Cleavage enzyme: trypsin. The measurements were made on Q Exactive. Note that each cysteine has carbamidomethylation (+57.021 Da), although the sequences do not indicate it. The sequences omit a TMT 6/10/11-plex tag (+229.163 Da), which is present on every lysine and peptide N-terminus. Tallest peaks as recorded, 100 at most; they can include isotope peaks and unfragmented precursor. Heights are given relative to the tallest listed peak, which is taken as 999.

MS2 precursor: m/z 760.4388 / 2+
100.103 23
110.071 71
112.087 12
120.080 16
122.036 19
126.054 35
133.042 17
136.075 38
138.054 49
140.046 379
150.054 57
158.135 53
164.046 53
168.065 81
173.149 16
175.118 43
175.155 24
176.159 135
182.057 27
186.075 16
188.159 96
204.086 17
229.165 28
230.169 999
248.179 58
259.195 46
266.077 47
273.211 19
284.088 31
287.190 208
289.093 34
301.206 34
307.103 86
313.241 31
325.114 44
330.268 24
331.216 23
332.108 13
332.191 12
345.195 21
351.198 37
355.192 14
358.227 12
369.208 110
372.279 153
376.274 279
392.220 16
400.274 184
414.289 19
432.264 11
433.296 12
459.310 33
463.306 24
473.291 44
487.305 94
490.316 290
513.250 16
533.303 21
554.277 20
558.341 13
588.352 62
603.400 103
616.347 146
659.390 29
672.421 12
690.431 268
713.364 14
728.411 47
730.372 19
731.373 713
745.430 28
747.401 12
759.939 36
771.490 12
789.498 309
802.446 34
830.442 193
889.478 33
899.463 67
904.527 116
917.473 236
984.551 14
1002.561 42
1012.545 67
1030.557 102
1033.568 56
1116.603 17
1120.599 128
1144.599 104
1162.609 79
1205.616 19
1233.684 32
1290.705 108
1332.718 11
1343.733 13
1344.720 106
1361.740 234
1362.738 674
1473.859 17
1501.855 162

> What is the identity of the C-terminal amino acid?
K = lysine.

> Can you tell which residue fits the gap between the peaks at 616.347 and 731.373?
The step is 115.026; aspartate (D) has residue mass 115.027 and matches it.

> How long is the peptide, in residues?
Residue count: 10.

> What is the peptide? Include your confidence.
GLSEDVSINK, probability 0.99

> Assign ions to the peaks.
230.169: intact tag
259.195: a1
287.190: b1
332.108: int. SED
372.279: a2
376.274: y1
400.274: b2
459.310: a3
473.291: y2-NH3
487.305: b3
490.316: y2
588.352: a4
603.400: y3
616.347: b4
672.421: y4-H2O
690.431: y4
713.364: b5-H2O
731.373: b5
771.490: y5-H2O
789.498: y5
802.446: a6
830.442: b6
889.478: a7
899.463: b7-H2O
904.527: y6
917.473: b7
1002.561: a8
1012.545: b8-H2O
1030.557: b8
1033.568: y7
1116.603: a9
1120.599: y8
1144.599: b9
1233.684: y9

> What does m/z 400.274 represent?
Assignment for m/z 400.274: b2, i.e. the first 2 residues (GL), charge 1+.